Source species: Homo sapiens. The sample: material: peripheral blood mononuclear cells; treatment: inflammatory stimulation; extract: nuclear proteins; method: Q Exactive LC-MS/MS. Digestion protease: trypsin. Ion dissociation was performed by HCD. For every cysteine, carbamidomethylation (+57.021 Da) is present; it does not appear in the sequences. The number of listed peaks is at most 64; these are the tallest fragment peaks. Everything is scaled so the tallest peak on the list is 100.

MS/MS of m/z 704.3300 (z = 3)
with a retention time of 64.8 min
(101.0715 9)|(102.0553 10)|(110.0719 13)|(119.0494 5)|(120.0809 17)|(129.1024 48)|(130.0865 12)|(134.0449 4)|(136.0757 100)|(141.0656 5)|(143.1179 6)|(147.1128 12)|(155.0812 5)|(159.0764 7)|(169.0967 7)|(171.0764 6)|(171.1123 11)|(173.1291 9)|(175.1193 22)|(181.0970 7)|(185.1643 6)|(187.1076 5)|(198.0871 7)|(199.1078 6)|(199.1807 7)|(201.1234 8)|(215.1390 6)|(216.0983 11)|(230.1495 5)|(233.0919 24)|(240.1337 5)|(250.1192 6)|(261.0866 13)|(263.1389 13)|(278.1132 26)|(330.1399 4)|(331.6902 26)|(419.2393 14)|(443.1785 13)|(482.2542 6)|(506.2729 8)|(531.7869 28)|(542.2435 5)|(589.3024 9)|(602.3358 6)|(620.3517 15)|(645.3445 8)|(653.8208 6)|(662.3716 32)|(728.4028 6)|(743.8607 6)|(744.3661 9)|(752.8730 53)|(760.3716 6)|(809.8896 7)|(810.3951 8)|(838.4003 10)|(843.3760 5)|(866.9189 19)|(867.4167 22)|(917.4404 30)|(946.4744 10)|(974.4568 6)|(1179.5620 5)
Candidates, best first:
1. YNTGGNPTEDVSVN[Deamidated]SRPFR - 99%
Mods: deamidation on N14 | Theoretical neutral mass: 2109.9716 Da | Precursor error: -1.6 ppm | Intensity explained: 71% | Backbone bonds with an ion: 13 of 18 | Species: Homo sapiens | Measured neutral mass: 2109.968 Da | Order not fixed by the main ion series: P7-T8, S12-N14, S15-R16, P17-F18
Annotation: imm(E) 102.0553; imm(F) 120.0809; imm(Y) 136.0757; internal TG-H2O 141.0656; internal TG 159.0764; internal VS-H2O 169.0967; internal PT-CO 171.1123; y1 175.1193; internal PT-H2O 181.0970; internal VS 187.1076; internal NT-H2O 198.0871; internal PT 199.1078; internal NT 216.0983; a2 250.1192; b2-NH3 261.0866; b2 278.1132; internal NTGG 330.1399; y5^2 331.6902; y3 419.2393; internal PTED 443.1785; y8^2 482.2542; y9^2 531.7869; internal PTEDV 542.2435; y10^2 589.3024; y5-NH3 645.3445; y11^2 653.8208; y5 662.3716; y13-H2O^2 743.8607; y13-NH3^2 744.3661; y13^2 752.8730; y6-NH3 760.3716; y14^2 809.8896; y14^2 iso1 810.3951; y15^2 838.4003; y16^2 866.9189; y16^2 iso1 867.4167; y17^2 917.4404; y8-NH3 946.4744; y18^2 974.4568